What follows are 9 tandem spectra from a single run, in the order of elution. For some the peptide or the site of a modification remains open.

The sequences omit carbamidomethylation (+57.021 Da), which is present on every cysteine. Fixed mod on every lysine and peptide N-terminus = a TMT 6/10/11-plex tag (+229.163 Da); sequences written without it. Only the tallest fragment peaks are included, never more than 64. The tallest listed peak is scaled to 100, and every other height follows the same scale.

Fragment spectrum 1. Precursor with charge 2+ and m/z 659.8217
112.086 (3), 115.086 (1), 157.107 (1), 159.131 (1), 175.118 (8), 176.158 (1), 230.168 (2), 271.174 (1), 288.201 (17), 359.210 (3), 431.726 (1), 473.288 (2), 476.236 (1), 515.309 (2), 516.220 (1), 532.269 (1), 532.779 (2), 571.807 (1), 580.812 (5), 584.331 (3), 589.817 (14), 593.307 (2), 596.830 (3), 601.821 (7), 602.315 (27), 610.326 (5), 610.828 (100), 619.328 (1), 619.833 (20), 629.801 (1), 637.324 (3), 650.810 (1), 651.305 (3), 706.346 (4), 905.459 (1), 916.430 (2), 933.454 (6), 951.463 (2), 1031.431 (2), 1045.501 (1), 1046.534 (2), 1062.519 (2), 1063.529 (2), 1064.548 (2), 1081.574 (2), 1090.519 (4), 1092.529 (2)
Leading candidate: ERS(ph)YGELR
Match confidence: 0.99
Other possibilities: none close
Elemental formula: C50[13C]4H89N15[15N]O20P; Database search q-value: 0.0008; Protein's organism: Clostridium acetobutylicum; Neutral mass: 1317.629 Da
Fragment ions:
m/z 112.086: R-NH3 immonium
m/z 157.107: y1-H2O
m/z 175.118: y1
m/z 230.168: whole tag
m/z 271.174: y2-NH3
m/z 288.201: y2
m/z 359.210: b1
m/z 431.726: y7-H3PO4++
m/z 515.309: b2
m/z 516.220: b6++
m/z 584.331: b3-H3PO4
m/z 610.828: precursor-H3PO4++
m/z 637.324: y5
m/z 650.810: precursor-H2O++
m/z 651.305: precursor-NH3++
m/z 706.346: y6-H3PO4
m/z 933.454: b6-H3PO4
m/z 1031.431: b6
m/z 1046.534: b7-H3PO4

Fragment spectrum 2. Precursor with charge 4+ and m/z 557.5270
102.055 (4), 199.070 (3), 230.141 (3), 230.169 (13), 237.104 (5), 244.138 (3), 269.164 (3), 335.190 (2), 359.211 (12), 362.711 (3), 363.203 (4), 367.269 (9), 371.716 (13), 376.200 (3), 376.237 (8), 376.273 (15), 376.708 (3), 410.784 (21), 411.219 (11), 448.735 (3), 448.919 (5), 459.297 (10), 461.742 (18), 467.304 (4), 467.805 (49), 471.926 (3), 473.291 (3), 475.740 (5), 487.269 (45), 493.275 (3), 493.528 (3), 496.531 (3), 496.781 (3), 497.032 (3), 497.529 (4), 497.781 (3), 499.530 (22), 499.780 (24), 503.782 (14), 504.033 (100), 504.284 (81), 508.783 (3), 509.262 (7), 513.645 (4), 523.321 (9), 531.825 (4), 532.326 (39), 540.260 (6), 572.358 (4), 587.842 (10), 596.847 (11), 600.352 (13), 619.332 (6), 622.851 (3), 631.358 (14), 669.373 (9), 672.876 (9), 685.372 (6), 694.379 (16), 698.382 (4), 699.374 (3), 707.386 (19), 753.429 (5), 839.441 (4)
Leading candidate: EQLS(ph)TS(ph)EENSKK
Match confidence: 0.75
Other possibilities: EQLST(ph)S(ph)EENSKK (prob. 0.10); EQLS(ph)T(ph)SEENSKK (prob. 0.10)
Protein's organism: Bos taurus; Neutral mass: 2226.079 Da
Fragment ions (first sequence):
m/z 102.055: E immonium
m/z 230.169: whole tag
m/z 359.211: b1
m/z 367.269: y2++
m/z 376.273: y1
m/z 410.784: y3++
m/z 459.297: y4-NH3++
m/z 467.805: y4++
m/z 487.269: b2
m/z 523.321: y5-H2O++
m/z 532.326: y5++
m/z 572.358: a3
m/z 587.842: y6-H2O++
m/z 596.847: y6++
m/z 600.352: b3
m/z 631.358: y7-H3PO4++
m/z 669.373: b4-H3PO4

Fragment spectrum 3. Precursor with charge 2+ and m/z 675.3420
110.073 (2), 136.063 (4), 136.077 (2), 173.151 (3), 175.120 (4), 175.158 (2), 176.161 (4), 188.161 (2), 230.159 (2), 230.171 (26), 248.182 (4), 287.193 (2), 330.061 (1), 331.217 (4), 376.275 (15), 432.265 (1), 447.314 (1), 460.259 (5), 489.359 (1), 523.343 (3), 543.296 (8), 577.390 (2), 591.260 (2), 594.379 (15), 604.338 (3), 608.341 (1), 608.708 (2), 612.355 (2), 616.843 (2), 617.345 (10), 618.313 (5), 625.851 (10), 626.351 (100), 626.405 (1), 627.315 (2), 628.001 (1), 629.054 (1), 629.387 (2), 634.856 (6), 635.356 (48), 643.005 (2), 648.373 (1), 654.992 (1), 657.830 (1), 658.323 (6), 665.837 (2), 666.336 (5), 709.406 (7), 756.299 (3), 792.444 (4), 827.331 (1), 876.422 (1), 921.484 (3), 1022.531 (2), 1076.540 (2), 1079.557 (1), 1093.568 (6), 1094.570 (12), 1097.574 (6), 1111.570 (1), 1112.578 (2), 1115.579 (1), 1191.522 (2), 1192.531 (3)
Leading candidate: TET(ph)DAFK
Match confidence: 0.99
Other possibilities: none close
Elemental formula: C51[13C]8H95N10[15N]2O21P; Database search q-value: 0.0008; Protein's organism: Clostridium acetobutylicum; Neutral mass: 1348.669 Da
Fragment ions:
m/z 230.171: whole tag
m/z 331.217: b1
m/z 376.275: y1
m/z 432.265: a2
m/z 460.259: b2
m/z 523.343: y2
m/z 543.296: b3-H3PO4
m/z 594.379: y3
m/z 626.351: precursor-H3PO4++
m/z 658.323: b4-H3PO4
m/z 666.336: precursor-H2O++
m/z 709.406: y4
m/z 756.299: b4
m/z 792.444: y5-H3PO4
m/z 827.331: b5
m/z 876.422: b6-H3PO4
m/z 921.484: y6-H3PO4

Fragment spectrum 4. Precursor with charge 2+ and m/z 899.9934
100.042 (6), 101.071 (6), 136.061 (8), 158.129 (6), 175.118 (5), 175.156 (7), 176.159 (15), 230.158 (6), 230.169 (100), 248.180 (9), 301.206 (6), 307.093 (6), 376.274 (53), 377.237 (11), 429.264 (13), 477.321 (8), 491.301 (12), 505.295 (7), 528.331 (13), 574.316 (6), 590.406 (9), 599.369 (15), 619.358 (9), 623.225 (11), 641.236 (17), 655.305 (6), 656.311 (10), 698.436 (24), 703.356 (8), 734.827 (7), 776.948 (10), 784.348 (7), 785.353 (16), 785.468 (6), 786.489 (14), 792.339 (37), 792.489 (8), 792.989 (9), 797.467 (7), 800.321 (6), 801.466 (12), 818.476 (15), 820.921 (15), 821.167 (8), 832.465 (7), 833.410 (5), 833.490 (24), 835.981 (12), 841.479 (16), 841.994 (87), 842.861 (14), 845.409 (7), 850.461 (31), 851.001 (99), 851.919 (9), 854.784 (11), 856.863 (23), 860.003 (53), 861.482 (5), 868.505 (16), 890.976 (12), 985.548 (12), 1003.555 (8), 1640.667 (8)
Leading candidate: AGAVAVST(ph)GGELTK
Match confidence: 0.90
Other possibilities: AGAVAVS(ph)TGGELTK (prob. 0.05)
Elemental formula: C69[13C]8H134N17[15N]2O27P; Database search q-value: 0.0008; Protein's organism: Clostridium acetobutylicum; Neutral mass: 1797.972 Da
Fragment ions (first sequence):
m/z 230.169: whole tag
m/z 301.206: b1
m/z 376.274: y1
m/z 429.264: b3
m/z 477.321: y2
m/z 528.331: b4
m/z 590.406: y3
m/z 599.369: b5
m/z 698.436: b6
m/z 785.468: b7
m/z 833.490: y6
m/z 851.001: precursor-H3PO4++
m/z 868.505: b8-H3PO4
m/z 890.976: precursor-H2O++
m/z 1003.555: y8-H3PO4

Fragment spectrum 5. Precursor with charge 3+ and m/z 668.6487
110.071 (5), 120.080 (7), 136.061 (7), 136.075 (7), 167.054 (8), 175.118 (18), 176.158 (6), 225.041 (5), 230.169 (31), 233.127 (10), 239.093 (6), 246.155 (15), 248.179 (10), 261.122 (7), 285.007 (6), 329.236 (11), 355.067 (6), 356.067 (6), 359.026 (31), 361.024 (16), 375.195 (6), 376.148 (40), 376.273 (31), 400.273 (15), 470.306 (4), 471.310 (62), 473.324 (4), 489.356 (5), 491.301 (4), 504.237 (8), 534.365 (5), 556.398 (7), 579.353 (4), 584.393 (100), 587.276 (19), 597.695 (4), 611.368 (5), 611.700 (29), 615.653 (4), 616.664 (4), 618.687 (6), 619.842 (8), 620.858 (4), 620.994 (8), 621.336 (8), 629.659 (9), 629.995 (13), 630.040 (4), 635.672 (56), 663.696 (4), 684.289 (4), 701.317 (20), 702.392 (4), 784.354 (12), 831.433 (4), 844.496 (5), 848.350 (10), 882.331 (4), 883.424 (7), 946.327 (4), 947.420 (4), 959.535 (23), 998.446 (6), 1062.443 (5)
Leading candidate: VAALPYDVM(ox)NT(ph)EEAR
Match confidence: 0.99
Other possibilities: none close
Elemental formula: C80[13C]4H136N20[15N]O31PS; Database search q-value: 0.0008; Protein's organism: Clostridium acetobutylicum; Neutral mass: 2002.924 Da
Fragment ions:
m/z 136.075: Y immonium
m/z 175.118: y1
m/z 230.169: whole tag
m/z 233.127: PY-CO internal
m/z 246.155: y2
m/z 261.122: PY internal
m/z 329.236: b1
m/z 375.195: y3
m/z 376.148: PYD internal
m/z 400.273: b2
m/z 471.310: b3
m/z 504.237: y4
m/z 556.398: a4
m/z 584.393: b4
m/z 587.276: y5-H3PO4
m/z 701.317: y6-H3PO4
m/z 848.350: y7-H3PO4
m/z 882.331: y7-CH4SO
m/z 946.327: y7
m/z 947.420: y8-H3PO4
m/z 959.535: b7
m/z 1062.443: y9-H3PO4

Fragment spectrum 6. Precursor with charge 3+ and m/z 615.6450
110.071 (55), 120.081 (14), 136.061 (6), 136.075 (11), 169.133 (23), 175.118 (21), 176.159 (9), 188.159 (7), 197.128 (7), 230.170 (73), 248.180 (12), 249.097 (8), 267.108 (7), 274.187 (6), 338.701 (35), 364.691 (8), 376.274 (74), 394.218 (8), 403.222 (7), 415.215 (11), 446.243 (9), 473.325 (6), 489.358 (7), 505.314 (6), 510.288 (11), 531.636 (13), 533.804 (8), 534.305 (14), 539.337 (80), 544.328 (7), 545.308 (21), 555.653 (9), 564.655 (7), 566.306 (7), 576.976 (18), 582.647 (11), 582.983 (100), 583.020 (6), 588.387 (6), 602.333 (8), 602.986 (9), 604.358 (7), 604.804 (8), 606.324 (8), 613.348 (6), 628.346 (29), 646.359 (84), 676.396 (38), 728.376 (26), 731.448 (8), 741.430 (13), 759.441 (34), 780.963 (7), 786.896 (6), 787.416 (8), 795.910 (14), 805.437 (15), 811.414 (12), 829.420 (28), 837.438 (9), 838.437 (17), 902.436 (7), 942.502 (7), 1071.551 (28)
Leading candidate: NSIS(ph)DTIEHYK
Match confidence: 0.90
Other possibilities: NS(ph)ISDTIEHYK (prob. 0.05)
Elemental formula: C72[13C]8H128N17[15N]2O28P; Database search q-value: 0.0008; Protein's organism: Clostridium acetobutylicum; Neutral mass: 1843.913 Da
Fragment ions (first sequence):
m/z 110.071: H immonium
m/z 136.075: Y immonium
m/z 230.170: whole tag
m/z 249.097: EH-H2O internal
m/z 267.108: EH internal
m/z 338.701: y3++
m/z 376.274: y1
m/z 394.218: y4-H2O++
m/z 403.222: y4++
m/z 510.288: y6++
m/z 539.337: y2
m/z 544.328: b3
m/z 582.983: precursor-H3PO4+++
m/z 604.804: b9-H3PO4++
m/z 613.348: b4-H3PO4
m/z 676.396: y3
m/z 728.376: b5-H3PO4
m/z 805.437: y4
m/z 829.420: b6-H3PO4
m/z 942.502: b7-H3PO4
m/z 1071.551: b8-H3PO4

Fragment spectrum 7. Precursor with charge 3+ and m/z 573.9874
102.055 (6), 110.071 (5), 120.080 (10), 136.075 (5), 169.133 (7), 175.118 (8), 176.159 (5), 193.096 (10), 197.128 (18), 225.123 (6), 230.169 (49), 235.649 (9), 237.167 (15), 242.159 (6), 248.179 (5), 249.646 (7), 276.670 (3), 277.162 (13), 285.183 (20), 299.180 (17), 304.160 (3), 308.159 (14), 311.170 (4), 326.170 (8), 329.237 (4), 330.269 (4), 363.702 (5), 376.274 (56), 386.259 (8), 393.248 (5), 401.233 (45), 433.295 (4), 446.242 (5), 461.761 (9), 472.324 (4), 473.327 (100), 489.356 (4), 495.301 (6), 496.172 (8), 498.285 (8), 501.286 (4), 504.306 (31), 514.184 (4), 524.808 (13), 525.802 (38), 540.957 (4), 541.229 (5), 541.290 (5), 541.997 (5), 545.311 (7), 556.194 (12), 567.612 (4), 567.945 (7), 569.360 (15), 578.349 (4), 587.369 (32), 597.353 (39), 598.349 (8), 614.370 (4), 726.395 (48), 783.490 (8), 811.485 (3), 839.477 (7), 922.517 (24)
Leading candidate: GNPVEIT(ph)LNPK
Match confidence: 0.99
Other possibilities: none close
Elemental formula: C68[13C]8H129N16[15N]2O24P; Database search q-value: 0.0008; Protein's organism: Clostridium acetobutylicum; Neutral mass: 1718.940 Da
Fragment ions:
m/z 102.055: E immonium
m/z 169.133: PV-CO internal
m/z 197.128: PV internal
m/z 230.169: whole tag
m/z 237.167: y2++
m/z 308.159: PVE-H2O internal
m/z 311.170: NPV internal
m/z 326.170: PVE internal
m/z 376.274: y1
m/z 401.233: b2
m/z 473.327: y2
m/z 498.285: b3
m/z 569.360: y3-H2O
m/z 587.369: y3
m/z 597.353: b4
m/z 726.395: b5
m/z 783.490: y5-H3PO4
m/z 811.485: a6
m/z 839.477: b6
m/z 922.517: b7-H3PO4

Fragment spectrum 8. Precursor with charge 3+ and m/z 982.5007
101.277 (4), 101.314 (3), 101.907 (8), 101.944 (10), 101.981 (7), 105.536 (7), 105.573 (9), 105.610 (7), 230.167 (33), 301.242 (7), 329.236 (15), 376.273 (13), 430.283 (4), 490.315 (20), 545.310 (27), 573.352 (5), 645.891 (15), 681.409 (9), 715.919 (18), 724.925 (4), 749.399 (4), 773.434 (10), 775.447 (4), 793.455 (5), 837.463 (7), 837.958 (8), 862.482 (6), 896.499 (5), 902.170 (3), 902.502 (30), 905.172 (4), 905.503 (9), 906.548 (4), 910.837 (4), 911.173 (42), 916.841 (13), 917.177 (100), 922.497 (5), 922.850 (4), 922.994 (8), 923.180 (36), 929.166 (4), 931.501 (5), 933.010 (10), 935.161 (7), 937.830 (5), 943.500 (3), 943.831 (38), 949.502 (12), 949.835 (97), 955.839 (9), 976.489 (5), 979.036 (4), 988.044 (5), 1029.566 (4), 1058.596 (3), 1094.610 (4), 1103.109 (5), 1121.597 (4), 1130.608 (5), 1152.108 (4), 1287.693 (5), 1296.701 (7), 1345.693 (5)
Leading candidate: VTDFGIAKAS(ph)NESTITTT(ph)NK
Match confidence: 0.40
Other possibilities: VTDFGIAKAS(ph)NES(ph)TITTTNK (prob. 0.30); VTDFGIAKAS(ph)NEST(ph)ITTTNK (prob. 0.15)
Neutral mass: 2944.480 Da
Fragment ions (first sequence):
m/z 230.167: whole tag
m/z 301.242: a1
m/z 329.236: b1
m/z 376.273: y1
m/z 430.283: b2
m/z 490.315: y2
m/z 545.310: b3
m/z 573.352: y3-H3PO4
m/z 645.891: b8++
m/z 681.409: b9++
m/z 715.919: b10-H3PO4++
m/z 749.399: b5
m/z 775.447: y5-H3PO4
m/z 837.463: b12-H3PO4++
m/z 837.958: b12-H3PO4++ isotope
m/z 862.482: b6
m/z 931.501: b14-H3PO4++
m/z 949.835: precursor-H3PO4+++
m/z 976.489: precursor-H2O+++
m/z 988.044: b15-H3PO4++
m/z 1152.108: y17-H3PO4++

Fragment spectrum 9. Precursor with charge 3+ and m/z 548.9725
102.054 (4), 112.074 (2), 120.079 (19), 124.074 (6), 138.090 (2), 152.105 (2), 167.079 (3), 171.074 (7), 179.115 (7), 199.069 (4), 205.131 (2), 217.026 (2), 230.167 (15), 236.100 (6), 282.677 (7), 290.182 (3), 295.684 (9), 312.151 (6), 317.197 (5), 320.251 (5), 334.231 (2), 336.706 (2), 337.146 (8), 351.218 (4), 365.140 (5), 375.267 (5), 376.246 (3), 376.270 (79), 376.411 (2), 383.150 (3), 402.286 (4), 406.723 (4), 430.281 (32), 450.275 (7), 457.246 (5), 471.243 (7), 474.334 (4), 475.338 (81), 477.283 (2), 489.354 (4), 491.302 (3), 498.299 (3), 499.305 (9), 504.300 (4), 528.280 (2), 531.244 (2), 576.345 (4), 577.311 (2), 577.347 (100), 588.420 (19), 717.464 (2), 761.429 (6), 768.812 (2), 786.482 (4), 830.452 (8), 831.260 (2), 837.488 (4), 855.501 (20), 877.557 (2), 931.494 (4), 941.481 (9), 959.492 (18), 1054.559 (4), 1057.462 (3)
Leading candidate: SLFPSS(ph)ELVK
Match confidence: 0.95
Other possibilities: none close
Elemental formula: C67[13C]8H124N13[15N]2O23P; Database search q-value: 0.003; Protein's organism: Clostridium acetobutylicum; Neutral mass: 1643.896 Da
Fragment ions:
m/z 102.054: E immonium
m/z 120.079: F immonium
m/z 230.167: whole tag
m/z 317.197: b1
m/z 376.270: y1
m/z 402.286: a2
m/z 430.281: b2
m/z 475.338: y2
m/z 577.347: b3
m/z 588.420: y3
m/z 717.464: y4
m/z 761.429: b5
m/z 786.482: y5-H3PO4
m/z 830.452: b6-H3PO4
m/z 959.492: b7-H3PO4
m/z 1057.462: b7

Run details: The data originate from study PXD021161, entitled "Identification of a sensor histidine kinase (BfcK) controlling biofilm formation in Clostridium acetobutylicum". The material is from Clostridium acetobutylicum. Phosphoproteomic comparison of Clostridium acetobutylicum strains, including a histidine kinase (bfcK) disruptant that loses biofilm formation, grown in P2 medium. Cells were sampled at 12 h (exponential) and 36 h (solventogenesis) and analysed by TMT-labelled proteomics and phosphoproteomics. The sample: medium: P2 fermentation medium. The sample was digested using trypsin. Which instrument and fragmentation? Q Exactive and HCD.